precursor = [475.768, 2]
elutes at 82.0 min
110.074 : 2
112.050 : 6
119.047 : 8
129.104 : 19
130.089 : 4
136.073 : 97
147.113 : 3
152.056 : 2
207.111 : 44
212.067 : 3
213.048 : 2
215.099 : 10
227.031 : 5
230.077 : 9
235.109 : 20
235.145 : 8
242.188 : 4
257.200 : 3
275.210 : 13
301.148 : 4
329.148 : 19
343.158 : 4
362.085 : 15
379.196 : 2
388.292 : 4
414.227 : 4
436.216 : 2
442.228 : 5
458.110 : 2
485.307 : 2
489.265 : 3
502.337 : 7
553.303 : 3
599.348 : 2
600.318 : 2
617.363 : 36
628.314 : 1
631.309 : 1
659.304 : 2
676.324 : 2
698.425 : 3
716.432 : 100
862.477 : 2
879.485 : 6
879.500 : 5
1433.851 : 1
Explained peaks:
* 147.113 = y1
* 275.210 = y2
* 388.292 = y3
* 502.337 = y4
* 617.363 = y5
* 716.432 = y6
* 879.500 = y7
* 235.109 = b2
* 676.324 = b6
* 129.104 = y1-H2O
* 257.200 = y2-H2O
* 485.307 = y4-NH3
* 599.348 = y5-H2O
* 698.425 = y6-H2O
* 862.477 = y7-NH3
* 659.304 = b6-NH3
* 207.111 = a2
* 230.077 = internal-DN
* 242.188 = internal-LK
* 329.148 = internal-VDN
* 442.228 = internal-VDNL
* 136.073 = imm Y
Putative peptide: AYVDNLKK
Match probability: 0.99
PTMs: none
Chemical formula: C43H71N11O13
Calculated monoisotopic mass: 949.5233 Da
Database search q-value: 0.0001
Precursor neutral mass: 949.521 Da
Residues whose order the peaks leave open: none

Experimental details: Material from Arabidopsis thaliana was analysed. The digesting enzyme was trypsin. The instrument was TripleTOF 5600.